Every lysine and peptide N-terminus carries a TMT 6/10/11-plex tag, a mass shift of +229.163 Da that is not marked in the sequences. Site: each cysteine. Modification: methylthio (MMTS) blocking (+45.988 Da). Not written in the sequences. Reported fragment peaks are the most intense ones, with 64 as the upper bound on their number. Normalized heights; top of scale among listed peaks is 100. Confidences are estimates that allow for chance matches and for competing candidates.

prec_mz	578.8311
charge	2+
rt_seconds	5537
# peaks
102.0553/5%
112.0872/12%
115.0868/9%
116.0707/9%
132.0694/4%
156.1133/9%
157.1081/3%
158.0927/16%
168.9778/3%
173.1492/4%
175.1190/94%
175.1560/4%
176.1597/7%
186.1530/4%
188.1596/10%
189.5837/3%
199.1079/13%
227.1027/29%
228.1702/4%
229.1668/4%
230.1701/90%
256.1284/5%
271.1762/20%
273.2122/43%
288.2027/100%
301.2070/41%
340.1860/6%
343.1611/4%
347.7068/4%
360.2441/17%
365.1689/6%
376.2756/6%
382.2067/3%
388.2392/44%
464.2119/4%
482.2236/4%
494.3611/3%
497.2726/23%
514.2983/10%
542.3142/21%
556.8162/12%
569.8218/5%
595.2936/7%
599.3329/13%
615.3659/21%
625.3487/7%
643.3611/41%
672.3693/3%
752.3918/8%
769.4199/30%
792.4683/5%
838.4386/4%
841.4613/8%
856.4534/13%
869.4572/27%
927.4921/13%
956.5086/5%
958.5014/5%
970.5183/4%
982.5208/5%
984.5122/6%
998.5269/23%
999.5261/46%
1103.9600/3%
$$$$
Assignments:
175.1190,y1 +R
288.2027,y2 +L
514.2983,y4 +PE
672.3693,y6 +GT
769.4199,y7 +P
856.4534,y8 +S
301.2070,b1 +A
388.2392,b2 +S
542.3142,b4 +PG
643.3611,b5 +T
869.4572,b7 +PE
157.1081,y1-H2O
158.0927,y1-NH3
271.1762,y2-NH3
497.2726,y4-NH3
752.3918,y7-NH3
838.4386,y8-H2O
625.3487,b5-H2O
273.2122,a1
360.2441,a2
615.3659,a5
841.4613,a7
569.8218,p-H2O^2+
199.1079,internal TP
227.1027,internal PE
256.1284,internal PGT
340.1860,internal PEL
343.1611,internal SPGT
482.2236,internal PGTPE
102.0553,imm E
112.0872,imm R-NH3
230.1701,tag ion
What it could be:
* ASPGTPELR	99%
Error: +2.2 ppm | Share of listed intensity explained: 76% | Bonds covered: 7 of 8 | Measured neutral mass: 1155.648 Da

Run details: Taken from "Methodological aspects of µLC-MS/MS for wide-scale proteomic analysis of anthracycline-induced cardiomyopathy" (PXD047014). This one is from Oryctolagus cuniculus. The sample: strain: New Zealand White; material: left ventricular myocardium; tmt channels: daunorubicin-treated and saline control, 3 animals each. Proteins were cut into peptides with trypsin. The peptide ions were fragmented by HCD; the mass spectrometer was Q Exactive.